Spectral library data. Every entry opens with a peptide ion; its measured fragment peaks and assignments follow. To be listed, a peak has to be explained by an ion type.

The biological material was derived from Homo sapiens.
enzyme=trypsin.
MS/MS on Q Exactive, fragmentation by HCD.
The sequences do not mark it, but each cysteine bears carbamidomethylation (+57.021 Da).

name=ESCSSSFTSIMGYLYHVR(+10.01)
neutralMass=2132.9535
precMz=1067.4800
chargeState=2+
m/z (Th);RelativeIntensity;assignment
102.055;10;a1
110.071;34;immonium H
120.081;26;immonium F
133.043;51;immonium C(cam)
185.127;42;y1
199.071;10;b2-H2O
201.123;7;int(SI)
217.081;9;b2
248.070;15;int(SC)
284.194;27;y2
317.091;9;int(SCS-H2O)
335.101;8;int(SCS)
359.101;45;b3-H2O
377.110;14;b3
421.253;40;y3
446.133;19;b4-H2O
464.145;8;b4
533.168;12;b5-H2O
584.318;38;y4
620.199;7;b6-H2O
697.403;28;y5
860.459;15;y6
917.484;72;y7
1048.525;100;y8
1161.603;36;y9
1248.639;60;y10
1349.685;62;y11
1496.753;29;y12
1583.783;19;y13
$$$$
Estimated probability: 99%

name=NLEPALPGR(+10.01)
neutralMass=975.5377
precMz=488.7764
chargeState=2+
m/z (Th);RelativeIntensity;assignment
102.055;13;immonium E
185.128;9;y1
200.139;53;a2
211.108;20;b2-NH3
228.134;32;b2
282.181;4;int(PAL)
298.139;13;int(EPA)
310.691;10;y6²⁺
339.201;24;y3
340.149;5;b3-NH3
357.177;15;b3
452.287;6;y4
523.326;7;y5
620.374;100;y6
731.408;6;y7-H2O
749.416;14;y7
$$$$
Estimated probability: 99%

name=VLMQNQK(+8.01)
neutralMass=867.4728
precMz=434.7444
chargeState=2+
m/z (Th);RelativeIntensity;assignment
101.071;11;immonium Q
104.053;28;immonium M
137.116;30;y1-H2O
155.127;16;y1
185.164;100;a2
213.159;10;b2
260.106;11;int(MQ)
266.157;13;y2-NH3
380.201;13;y3-NH3
397.229;38;y3
507.274;8;y4-H2O
525.287;11;y4
656.321;52;y5
769.411;27;y6
$$$$
Estimated probability: 99%

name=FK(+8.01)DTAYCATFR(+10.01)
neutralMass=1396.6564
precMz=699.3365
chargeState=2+
m/z (Th);RelativeIntensity;assignment
120.081;47;immonium F
136.076;28;immonium Y
185.127;24;y1
399.211;16;b3
433.243;5;y3
504.277;9;y4
616.791;6;y10-H2O²⁺
625.800;16;y10²⁺
664.308;26;y5
690.331;5;p-H2O²⁺
827.371;47;y6
898.410;34;y7
981.447;6;y8-H2O
999.457;50;y8
1096.473;7;y9-H2O
1114.482;100;y9
$$$$
Estimated probability: 99%